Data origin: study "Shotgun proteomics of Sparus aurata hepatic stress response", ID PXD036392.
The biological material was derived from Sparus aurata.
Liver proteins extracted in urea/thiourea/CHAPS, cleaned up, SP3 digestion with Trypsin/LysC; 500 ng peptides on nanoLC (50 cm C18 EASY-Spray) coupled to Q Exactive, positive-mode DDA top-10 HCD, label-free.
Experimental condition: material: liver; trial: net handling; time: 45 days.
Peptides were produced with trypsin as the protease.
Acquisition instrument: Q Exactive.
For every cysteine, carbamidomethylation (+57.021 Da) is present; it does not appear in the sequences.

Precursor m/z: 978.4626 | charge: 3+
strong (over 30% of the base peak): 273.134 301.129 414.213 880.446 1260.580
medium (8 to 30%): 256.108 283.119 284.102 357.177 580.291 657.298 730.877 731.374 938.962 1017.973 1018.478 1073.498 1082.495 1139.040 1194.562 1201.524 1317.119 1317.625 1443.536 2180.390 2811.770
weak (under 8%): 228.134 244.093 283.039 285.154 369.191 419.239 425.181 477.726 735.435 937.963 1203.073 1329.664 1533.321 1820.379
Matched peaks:
419.24 y3
580.29 y9 2+
730.88 y12 2+
880.45 y15 2+
937.96 y16 2+
1017.97 y17 2+
1082.50 y18 2+
1139.04 y19 2+
1203.07 y20 2+
1260.58 y21 2+
1317.12 y22 2+
301.13 b2
414.21 b3
657.30 b5
1073.50 y18-H2O 2+
1194.56 y20-NH3 2+
283.12 b2-H2O
284.10 b2-NH3
273.13 a2
244.09 int DQ
357.18 int IDQ
731.37 y12 2+ M+1
1018.48 y17 2+ M+1
Proposed sequence: NWIDQIECN[Deamidated]GLESTLAQCPQRPFR
Match confidence: 0.90
Modifications: deamidation on N9
Molecular formula: C125H193N37O41S2
Bond coverage: 11 of 23
From protein: Soluble scavenger receptor cysteine-rich domain-containing protein SSC5D (LOC115573554, A0A671VY82)
Taxon: Sparus aurata
Stretches of unproven order: N1-W2, G10-E12, S13-L15, A16-R21, P22-R24